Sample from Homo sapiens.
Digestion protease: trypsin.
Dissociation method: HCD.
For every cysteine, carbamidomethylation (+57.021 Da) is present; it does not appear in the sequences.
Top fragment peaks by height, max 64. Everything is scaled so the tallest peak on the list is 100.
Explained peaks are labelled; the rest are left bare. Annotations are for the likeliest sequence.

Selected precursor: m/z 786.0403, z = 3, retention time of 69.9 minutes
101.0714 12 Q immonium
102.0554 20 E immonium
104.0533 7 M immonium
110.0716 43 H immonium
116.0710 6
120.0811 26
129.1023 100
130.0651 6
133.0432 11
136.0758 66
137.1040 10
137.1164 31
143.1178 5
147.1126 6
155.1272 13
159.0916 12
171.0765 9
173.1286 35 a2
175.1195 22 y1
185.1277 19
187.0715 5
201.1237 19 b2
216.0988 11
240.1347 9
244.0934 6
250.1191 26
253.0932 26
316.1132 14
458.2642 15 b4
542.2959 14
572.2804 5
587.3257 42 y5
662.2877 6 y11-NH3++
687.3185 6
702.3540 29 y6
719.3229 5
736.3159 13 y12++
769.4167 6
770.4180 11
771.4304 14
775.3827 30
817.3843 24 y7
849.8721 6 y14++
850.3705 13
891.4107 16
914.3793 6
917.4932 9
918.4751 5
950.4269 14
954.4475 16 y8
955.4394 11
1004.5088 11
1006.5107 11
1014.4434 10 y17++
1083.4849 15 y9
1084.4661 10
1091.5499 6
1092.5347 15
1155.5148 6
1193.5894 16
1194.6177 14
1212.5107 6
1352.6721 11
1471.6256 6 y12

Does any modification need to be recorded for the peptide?
Yes, specifically deamidation on N15.

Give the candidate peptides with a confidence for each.
  SLKEAENLMQEEHDN[Deamidated]QANVR: 90%

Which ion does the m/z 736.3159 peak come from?
Peak at m/z 736.3159, assigned y12++: the last 12 residues (MQEEHDNQANVR), charge 2+.